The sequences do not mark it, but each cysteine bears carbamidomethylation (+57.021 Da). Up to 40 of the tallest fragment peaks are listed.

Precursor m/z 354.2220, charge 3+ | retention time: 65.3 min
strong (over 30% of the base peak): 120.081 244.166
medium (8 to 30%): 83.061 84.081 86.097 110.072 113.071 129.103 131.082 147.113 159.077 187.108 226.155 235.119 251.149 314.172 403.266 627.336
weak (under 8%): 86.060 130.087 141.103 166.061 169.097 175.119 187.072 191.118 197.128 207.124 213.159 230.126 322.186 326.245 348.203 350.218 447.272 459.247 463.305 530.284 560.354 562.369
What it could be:
#1 ASPHLVIVPK [very likely]
Mods: none | Elemental formula: C50H85N13O12 | Intensity explained: 47% | Bonds covered: 4 of 9
Interpreted peaks: 84.081 (Imm-K-NH3) | 86.097 (Imm-L/I) | 110.072 (Imm-H) | 129.103 (y1-H2O) | 130.087 (y1-NH3) | 131.082 (a2) | 147.113 (y1) | 159.077 (b2) | 226.155 (y2-H2O) | 244.166 (y2) | 326.245 (LVI internal) | 348.203 (PHL internal) | 350.218 (HLV internal) | 403.266 (y7++) | 447.272 (PHLV internal) | 463.305 (HLVI internal) | 560.354 (PHLVI internal)

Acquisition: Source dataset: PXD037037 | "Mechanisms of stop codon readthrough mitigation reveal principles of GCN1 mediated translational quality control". The study covers Caenorhabditis elegans and Homo sapiens. Peptides were generated by digestion with trypsin. Instrument: Q Exactive HF; fragmentation: HCD.